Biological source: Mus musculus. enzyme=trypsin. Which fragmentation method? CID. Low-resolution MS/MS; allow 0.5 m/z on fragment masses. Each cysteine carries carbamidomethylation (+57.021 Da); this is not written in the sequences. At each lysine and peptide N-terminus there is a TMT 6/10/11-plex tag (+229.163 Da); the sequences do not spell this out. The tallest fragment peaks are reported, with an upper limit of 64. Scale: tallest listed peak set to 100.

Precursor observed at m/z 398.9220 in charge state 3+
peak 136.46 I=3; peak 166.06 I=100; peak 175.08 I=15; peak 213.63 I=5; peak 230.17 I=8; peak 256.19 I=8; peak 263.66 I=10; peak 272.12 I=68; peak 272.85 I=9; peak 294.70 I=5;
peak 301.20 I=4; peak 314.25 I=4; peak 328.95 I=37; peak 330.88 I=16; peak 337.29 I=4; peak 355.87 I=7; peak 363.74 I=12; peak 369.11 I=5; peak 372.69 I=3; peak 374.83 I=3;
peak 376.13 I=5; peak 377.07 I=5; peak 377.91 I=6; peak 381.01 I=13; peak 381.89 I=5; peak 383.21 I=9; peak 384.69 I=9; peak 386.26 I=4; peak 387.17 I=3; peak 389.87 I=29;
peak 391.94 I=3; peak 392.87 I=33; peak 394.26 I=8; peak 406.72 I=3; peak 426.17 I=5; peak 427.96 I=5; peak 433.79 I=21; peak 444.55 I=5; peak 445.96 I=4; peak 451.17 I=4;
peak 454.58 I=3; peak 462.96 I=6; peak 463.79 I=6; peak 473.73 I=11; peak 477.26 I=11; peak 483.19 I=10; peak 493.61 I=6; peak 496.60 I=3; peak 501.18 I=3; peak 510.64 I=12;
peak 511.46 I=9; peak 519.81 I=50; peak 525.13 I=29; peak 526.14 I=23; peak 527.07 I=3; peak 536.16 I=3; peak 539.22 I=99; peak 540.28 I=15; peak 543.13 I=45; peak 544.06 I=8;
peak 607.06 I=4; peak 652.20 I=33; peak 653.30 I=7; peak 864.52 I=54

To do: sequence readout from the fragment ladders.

The precursor ion (m/z 398.9220, charge 3+) has a neutral mass of 1193.744 Da.

y series, C-terminal residue first, counted from water plus a proton (19.018):
y1 175.08: +156.06 = R
y2 330.88: +155.80 = R
y3 445.96: +115.08 = D
y4 543.13: +97.17 = P
MH+ exceeds the last y ion by 651.62, corresponding to an unread stretch

Beginning at a proton (1.007), read the b ions from the N-terminus:
b2 426.17: +425.16 = a gap, perhaps P + V, after taking off the terminal +229.16
b3 539.22: +113.05 = L/I
b4 652.20: +112.98 = L/I
b6 864.52: +212.32 = a gap, perhaps D + P, or L/I + V
Taking water and the last b ion from MH+ leaves 312.22 = tentatively R + R

The steps fix (425.16 Da)LLPDRR, where a mass stands for residues that they leave open. Leu and Ile weigh the same, so both are written L.

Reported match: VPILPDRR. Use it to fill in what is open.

425.16 Da is [TMT6plex]-VP, whose residues add up to 425.284.
Whole peptide: calculated 1193.745 Da, measured 1193.744.

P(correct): 0.99
Fragment assignments: y2²⁺ (166.06) | b3 (539.22) | y4²⁺ (272.12) | b6 (864.52) | y4 (543.13) | b1 or y5²⁺ (328.95) | b4 (652.20) | prec-H2O³⁺ (392.87) | y4-H2O (525.13) | y7²⁺ (433.79) | y2 (330.88) | b3 iso1 (540.28) | y1 (175.08) | b7²⁺ (510.64) | y4 iso1 (544.06) | b4 iso1 (653.30) | b2 (426.17) | y3 (445.96)